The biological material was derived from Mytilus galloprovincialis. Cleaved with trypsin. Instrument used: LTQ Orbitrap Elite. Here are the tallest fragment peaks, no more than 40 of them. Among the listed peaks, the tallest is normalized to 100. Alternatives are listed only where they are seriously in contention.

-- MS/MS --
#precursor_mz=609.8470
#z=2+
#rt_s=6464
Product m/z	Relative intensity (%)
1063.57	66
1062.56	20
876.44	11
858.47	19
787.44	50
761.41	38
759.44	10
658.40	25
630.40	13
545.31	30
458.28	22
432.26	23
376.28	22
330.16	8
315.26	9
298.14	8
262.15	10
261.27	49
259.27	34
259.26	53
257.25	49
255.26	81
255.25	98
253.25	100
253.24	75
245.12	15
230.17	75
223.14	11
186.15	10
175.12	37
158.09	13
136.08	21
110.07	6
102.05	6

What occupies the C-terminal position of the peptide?
It is arginine (R).

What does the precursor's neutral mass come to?
1217.679 Da; that is (m/z − 1.00728) times 2.

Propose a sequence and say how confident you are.
(tmt)-LDSLEAVSR
Match probability: 99%

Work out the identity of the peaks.
102.05	imm. E
158.09	y_1-NH3
175.12	y_1
230.17	whole tag
245.12	y_2-NH3
262.15	y_2
315.26	a_1
330.16	int(SLE)
432.26	y_4
458.28	b_2
545.31	b_3
630.40	a_4
658.40	b_4
759.44	a_5
761.41	y_7
787.44	b_5
858.47	b_6
876.44	y_8